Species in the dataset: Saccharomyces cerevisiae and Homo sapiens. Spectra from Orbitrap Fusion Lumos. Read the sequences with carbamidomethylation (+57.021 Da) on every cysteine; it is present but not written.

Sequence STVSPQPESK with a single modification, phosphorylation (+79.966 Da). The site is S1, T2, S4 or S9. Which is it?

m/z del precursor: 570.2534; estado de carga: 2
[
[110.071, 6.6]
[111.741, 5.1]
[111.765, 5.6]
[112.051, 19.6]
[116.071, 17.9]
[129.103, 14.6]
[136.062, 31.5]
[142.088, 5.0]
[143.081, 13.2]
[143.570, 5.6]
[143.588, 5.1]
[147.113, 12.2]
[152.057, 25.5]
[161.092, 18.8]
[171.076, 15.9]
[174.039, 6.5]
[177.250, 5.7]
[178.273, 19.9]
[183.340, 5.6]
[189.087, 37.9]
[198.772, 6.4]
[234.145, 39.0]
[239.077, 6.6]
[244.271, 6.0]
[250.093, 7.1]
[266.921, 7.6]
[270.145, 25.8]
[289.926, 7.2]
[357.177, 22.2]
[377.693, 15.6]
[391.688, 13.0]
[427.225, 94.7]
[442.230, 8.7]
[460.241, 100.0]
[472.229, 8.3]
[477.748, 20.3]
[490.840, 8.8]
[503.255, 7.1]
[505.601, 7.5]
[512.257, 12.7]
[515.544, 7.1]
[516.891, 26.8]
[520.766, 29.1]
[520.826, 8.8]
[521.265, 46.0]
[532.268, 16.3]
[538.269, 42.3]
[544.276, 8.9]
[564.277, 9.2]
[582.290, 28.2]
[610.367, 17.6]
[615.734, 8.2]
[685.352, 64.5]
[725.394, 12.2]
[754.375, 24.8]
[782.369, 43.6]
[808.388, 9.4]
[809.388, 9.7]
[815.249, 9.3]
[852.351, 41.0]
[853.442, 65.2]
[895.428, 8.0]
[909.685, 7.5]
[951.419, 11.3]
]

Compatible with b2 at 189.087, y7 at 852.351 and y8 at 951.419: S4. Not compatible: T2. Modification at S4 explains b2 at 189.087, y7 at 852.351 and y8 at 951.419; modification at S1 does not. Judged by y2 at 234.145, y4 at 460.241 and y6 at 685.352, the fit is to S4 and not to S9. The modification is on S4: STVS[+79.9663]PQPESK.

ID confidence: confident
Marked peaks: 147.113 [y1]; 234.145 [y2]; 460.241 [y4]; 685.352 [y6]; 852.351 [y7]; 951.419 [y8]; 189.087 [b2]; 129.103 [y1-H2O]; 442.230 [y4-H2O]; 754.375 [y7-H3PO4]; 377.693 [y7-H3PO4^2]; 853.442 [y8-H3PO4]; 427.225 [y8-H3PO4^2]; 477.748 [y9-H3PO4^2]; 171.076 [b2-H2O]; 270.145 [b3-H2O]; 357.177 [b4-H3PO4]; 582.290 [b6-H3PO4]; 808.388 [b8-H3PO4]; 161.092 [a2]; 521.265 [p-H3PO4^2]; 809.388 [b8-H3PO4 M+1]